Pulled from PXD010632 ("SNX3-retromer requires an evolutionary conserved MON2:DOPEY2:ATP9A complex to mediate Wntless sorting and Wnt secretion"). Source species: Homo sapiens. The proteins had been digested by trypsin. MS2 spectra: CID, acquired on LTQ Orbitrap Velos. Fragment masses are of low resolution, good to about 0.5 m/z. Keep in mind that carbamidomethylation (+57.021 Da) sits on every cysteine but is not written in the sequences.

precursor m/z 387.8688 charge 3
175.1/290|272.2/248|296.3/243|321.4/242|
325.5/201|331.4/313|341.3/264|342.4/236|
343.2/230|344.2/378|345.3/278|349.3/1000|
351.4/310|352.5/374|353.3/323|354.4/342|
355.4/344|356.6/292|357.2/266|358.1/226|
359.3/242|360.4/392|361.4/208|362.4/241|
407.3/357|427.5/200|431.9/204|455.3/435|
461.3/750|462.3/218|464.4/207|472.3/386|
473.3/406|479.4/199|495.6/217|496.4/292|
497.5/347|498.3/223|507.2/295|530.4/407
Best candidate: THPQWYPAR[+6.0201] (prob. 0.75); none of these (prob. 0.25)
Interpreted peaks: 349.3 is y3, 354.4 is y8 3+, 407.3 is b6 2+, 464.4 is b4